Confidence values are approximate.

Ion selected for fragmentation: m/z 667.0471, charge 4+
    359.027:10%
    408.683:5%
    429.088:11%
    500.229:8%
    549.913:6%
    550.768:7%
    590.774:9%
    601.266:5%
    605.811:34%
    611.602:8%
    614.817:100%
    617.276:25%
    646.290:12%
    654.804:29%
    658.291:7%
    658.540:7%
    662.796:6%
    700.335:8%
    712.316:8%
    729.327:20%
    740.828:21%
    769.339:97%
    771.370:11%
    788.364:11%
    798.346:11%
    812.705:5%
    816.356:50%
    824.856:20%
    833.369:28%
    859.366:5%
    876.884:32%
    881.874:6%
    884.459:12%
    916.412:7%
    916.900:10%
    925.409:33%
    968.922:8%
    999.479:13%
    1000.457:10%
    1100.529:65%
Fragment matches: {"y15^2": 769.339, "b7": 816.356, "y18^2": 925.409, "y17^2": 876.884, "y12^2": 654.804, "y16^2": 833.369, "y18^3": 617.276, "y14^2": 740.828, "y16-NH3^2": 824.856, "b6": 729.327, "y19^3": 646.290, "b7-H2O": 798.346, "a7": 788.364, "y18-NH3^2": 916.900, "y11^2": 590.774, "y13^2": 712.316, "y19^2": 968.922, "y18-H2O^2": 916.412, "precursor-NH3^4": 662.796, "b7^2": 408.683, "b5": 601.266, "y23^3": 812.705}
Proposed peptide: DNNRTQSPSQGGDQGNREGGYQGSR (99%)
PTMs: none
Theoretical neutral mass: 2664.1621 Da
Error: -1.1 ppm
Cleavages seen: 11 of 24
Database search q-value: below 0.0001
Protein: Translation initiation factor IF-2 (infB, A0ABV2G4P3)
Measured neutral mass: 2664.159 Da

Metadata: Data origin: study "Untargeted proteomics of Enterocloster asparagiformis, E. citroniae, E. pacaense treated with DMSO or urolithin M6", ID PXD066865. Experimental condition: material: cell lysate; treatment: vehicle (DMSO); time: 4 h. The protease used was trypsin. Instrument of acquisition: Orbitrap Fusion.